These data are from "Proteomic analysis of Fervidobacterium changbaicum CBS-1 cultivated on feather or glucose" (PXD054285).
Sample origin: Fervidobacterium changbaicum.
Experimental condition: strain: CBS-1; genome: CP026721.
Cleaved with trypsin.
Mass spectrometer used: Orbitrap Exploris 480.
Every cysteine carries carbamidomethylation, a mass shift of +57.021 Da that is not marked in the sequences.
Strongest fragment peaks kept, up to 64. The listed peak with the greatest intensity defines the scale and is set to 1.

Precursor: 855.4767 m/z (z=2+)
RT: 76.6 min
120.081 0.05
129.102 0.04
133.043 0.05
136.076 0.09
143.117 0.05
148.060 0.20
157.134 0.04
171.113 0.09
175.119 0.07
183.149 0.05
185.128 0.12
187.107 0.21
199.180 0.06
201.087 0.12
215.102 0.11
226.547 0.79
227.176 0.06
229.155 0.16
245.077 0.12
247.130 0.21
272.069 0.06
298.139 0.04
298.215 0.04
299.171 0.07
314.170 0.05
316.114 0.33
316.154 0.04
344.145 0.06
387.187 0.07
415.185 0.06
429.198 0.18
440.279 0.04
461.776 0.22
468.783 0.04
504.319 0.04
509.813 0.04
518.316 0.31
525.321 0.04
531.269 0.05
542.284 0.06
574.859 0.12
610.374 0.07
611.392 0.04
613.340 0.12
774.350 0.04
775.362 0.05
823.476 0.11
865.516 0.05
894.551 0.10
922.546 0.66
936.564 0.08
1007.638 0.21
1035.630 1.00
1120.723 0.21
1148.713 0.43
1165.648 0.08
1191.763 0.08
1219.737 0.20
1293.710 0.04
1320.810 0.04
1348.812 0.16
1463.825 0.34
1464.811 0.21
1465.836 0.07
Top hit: VAQTGRPLVIIAEDVE (confident)
Mods: none | Molecular formula: C75H128N20O25 | Monoisotopic mass: 1708.9359 Da | Error: +1.7 ppm | Intensity explained: 68% | Backbone bonds with an ion: 10 of 15 | Observed mass: 1708.939 Da | Order not shown by the fragments: V1-A2, T4-R6, P7-L8, E13-D14
Peak annotations:
* 143.12 = a2
* 148.06 = y1
* 157.13 = internal-IA-CO
* 171.11 = b2
* 185.13 = internal-IA
* 187.11 = internal-DV-CO
* 199.18 = internal-II-CO
* 201.09 = internal-AE
* 215.10 = internal-DV
* 227.18 = internal-II
* 245.08 = internal-ED
* 247.13 = y2
* 298.22 = internal-IIA
* 299.17 = b3
* 314.17 = internal-IAE
* 316.11 = internal-AED
* 344.15 = y3-H2O
* 415.19 = internal-AEDV
* 429.20 = internal-IAED
* 461.78 = b9 2+
* 518.32 = b10 2+
* 574.86 = b11 2+
* 610.37 = b12 2+
* 613.34 = b6
* 823.48 = b8
* 894.55 = a9
* 922.55 = b9
* 1007.64 = a10
* 1035.63 = b10
* 1120.72 = a11
* 1148.71 = b11
* 1293.71 = y12-NH3
* 1463.83 = b14